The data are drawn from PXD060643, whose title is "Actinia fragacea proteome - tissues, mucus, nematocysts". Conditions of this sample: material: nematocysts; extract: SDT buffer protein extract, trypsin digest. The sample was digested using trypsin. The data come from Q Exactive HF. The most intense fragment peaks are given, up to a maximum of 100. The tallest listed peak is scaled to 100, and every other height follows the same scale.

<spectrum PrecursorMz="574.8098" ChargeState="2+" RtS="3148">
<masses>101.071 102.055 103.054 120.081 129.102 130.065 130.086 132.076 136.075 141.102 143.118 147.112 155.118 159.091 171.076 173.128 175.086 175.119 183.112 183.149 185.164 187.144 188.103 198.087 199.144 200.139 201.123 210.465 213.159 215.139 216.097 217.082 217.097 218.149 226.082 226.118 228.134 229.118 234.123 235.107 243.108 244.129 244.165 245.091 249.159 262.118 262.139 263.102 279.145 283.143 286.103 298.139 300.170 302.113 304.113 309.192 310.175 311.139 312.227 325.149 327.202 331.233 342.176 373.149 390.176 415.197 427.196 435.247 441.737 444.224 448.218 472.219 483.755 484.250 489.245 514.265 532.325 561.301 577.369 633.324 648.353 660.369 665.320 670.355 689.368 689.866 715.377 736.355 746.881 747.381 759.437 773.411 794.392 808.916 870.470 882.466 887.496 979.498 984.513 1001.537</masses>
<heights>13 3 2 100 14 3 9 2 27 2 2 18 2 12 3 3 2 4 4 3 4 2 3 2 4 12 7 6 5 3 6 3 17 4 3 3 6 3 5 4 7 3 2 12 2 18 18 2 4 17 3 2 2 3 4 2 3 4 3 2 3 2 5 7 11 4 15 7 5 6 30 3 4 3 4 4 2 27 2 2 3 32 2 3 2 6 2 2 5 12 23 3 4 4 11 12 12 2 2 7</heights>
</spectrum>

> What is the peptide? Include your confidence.
FNQVVLWDK
Estimated probability: 99%

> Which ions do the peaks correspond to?
immonium Q 101.071; immonium F 120.081; y(1)-H2O+ 129.102; y(1)-NH3+ 130.086; y(1)+ 147.112; immonium W 159.091; int VL-CO 185.164; int VV 199.144; int QV-CO 200.139; int VL 213.159; int QV 228.134; a(2)+ 234.123; int NQ 243.108; y(2)-H2O+ 244.129; b(2)-NH3+ 245.091; b(2)+ 262.118; y(2)+ 262.139; int LW 300.170; int WD 302.113; int VVL 312.227; int QVV 327.202; int NQV 342.176; b(3)-NH3+ 373.149; b(3)+ 390.176; int LWD 415.197; y(7)-H2O++ 435.247; y(3)+ 448.218; b(4)-NH3+ 472.219; b(4)+ 489.245; int VLWD 514.265; y(4)+ 561.301; y(5)+ 660.369; y(6)+ 759.437; y(7)-NH3+ 870.470; y(7)+ 887.496; y(8)+ 1001.537

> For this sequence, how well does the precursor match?
Theory gives m/z 574.8086; the error is then +2.1 ppm.

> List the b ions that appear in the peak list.
b2, b3 and b4.

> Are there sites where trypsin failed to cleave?
No, none.

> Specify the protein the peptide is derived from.
Signal peptidase complex subunit 3 (LOC116291517, A0A6P8HHV1, Actinia tenebrosa), residues 100 to 108.